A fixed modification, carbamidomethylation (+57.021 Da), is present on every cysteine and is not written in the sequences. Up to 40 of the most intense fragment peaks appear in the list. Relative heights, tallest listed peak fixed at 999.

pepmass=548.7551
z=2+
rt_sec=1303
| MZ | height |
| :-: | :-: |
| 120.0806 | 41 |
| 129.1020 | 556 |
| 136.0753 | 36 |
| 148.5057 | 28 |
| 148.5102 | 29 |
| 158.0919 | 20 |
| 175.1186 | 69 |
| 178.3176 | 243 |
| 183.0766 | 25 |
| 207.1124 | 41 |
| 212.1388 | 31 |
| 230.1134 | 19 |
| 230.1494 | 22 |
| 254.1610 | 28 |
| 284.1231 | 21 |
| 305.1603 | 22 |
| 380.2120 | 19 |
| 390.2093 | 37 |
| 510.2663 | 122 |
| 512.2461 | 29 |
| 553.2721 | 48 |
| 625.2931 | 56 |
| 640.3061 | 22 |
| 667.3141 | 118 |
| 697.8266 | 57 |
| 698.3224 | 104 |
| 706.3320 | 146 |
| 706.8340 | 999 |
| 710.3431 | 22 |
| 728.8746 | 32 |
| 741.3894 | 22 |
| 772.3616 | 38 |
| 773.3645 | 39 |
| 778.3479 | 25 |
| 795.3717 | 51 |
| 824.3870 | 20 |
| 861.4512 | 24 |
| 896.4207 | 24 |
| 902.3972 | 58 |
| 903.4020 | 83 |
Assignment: (ac)-SATQNYGTGR (0.90)
Modified residues: acetylation on the N-terminus
Chemical formula: C44H69N15O18
Monoisotopic mass: 1095.4945 Da
Error: +1.0 ppm
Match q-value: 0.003
Measured neutral mass: 1095.496 Da
Order not fixed by the main ion series: S1-A2, G7-G9
Explained peaks: 175.1186 -> y1 | 390.2093 -> y4 | 553.2721 -> y5 | 667.3141 -> y6 | 795.3717 -> y7 | 896.4207 -> y8 | 158.0919 -> y1-NH3 | 778.3479 -> y7-NH3 | 183.0766 -> b2-H2O | 284.1231 -> b3-H2O | 136.0753 -> Y immonium

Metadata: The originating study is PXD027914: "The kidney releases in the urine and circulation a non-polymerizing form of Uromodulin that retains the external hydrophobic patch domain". Sample details: organism: Homo sapiens; method: Orbitrap Fusion Lumos, trypsin digest, EThcD. Digestion enzyme: trypsin. Acquired with HCD fragmentation.